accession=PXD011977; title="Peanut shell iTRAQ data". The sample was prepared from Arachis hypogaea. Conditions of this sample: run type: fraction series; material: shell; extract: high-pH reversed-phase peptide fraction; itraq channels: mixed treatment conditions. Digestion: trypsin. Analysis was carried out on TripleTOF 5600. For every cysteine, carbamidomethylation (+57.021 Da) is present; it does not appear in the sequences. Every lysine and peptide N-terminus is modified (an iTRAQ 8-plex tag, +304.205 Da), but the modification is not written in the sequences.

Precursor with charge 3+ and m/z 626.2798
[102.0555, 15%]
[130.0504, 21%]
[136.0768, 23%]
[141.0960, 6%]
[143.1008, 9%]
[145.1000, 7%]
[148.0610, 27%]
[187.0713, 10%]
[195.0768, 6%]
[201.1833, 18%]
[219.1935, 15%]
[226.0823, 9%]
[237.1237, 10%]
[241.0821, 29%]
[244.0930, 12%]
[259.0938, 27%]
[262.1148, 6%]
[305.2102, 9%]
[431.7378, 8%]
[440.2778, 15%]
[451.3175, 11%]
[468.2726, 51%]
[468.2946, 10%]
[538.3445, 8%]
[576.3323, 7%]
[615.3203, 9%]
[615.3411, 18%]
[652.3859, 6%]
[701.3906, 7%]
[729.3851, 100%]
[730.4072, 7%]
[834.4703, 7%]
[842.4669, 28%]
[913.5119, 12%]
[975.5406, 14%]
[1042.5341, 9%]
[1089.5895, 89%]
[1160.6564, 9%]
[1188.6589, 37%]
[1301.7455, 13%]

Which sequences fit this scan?
YFNIAENEGEEEE 99%

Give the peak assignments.
102.0555 [immonium E]; 130.0504 [y1-H2O]; 136.0768 [immonium Y]; 148.0610 [y1]; 187.0713 [int EG]; 226.0823 [int EN-H2O]; 244.0930 [int EN]; 259.0938 [y2-H2O]; 262.1148 [int FN]; 305.2102 [cleaved tag]; 440.2778 [a1]; 468.2726 [b1]; 615.3411 [b2]; 701.3906 [a3]; 729.3851 [b3]; 842.4669 [b4]; 913.5119 [b5]; 1042.5341 [b6]
Probably mixed in: RDGQTLNVLVTYDANSK, charge 4, m/z 626.34; its peaks: 451.3175 [y1]; 538.3445 [y2]; 652.3859 [y3]; 975.5406 [b6]; 1089.5895 [b7]; 1188.6589 [b8]; 1301.7455 [b9]